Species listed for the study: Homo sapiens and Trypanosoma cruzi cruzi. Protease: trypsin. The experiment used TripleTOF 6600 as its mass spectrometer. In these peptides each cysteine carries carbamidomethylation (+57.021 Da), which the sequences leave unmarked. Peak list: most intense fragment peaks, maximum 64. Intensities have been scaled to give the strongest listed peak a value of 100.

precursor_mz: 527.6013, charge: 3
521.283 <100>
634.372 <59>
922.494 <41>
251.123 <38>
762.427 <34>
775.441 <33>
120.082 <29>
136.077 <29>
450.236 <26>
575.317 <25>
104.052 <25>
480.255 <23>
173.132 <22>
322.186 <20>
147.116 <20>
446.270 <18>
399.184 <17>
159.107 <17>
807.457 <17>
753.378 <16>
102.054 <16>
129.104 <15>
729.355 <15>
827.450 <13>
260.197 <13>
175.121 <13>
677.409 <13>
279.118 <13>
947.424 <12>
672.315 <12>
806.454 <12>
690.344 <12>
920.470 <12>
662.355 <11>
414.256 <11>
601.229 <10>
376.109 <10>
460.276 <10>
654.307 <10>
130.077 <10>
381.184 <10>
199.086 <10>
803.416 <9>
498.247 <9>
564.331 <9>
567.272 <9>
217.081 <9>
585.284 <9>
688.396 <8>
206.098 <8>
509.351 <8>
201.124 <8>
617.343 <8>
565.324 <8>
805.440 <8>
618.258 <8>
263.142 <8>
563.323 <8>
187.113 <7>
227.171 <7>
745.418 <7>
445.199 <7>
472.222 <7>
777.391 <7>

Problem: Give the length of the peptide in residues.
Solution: Number of residues: 14.

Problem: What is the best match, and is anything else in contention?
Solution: ESISVSSEQLAQFR [99%]

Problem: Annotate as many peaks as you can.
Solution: 175.121 [y1] | 322.186 [y2] | 521.283 [y4] | 634.372 [y5] | 762.427 [y6] | 217.081 [b2] | 690.344 [b7] | 947.424 [b9] | 617.343 [y5-NH3] | 399.184 [b4-H2O] | 498.247 [b5-H2O] | 585.284 [b6-H2O] | 672.315 [b7-H2O] | 102.054 [a1] | 120.082 [Imm-F]

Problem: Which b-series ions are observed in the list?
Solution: b2, b7 and b9.

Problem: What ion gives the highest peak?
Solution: The annotation at m/z 521.283 is y4, which stands for the last 4 residues (AQFR), charge 1+.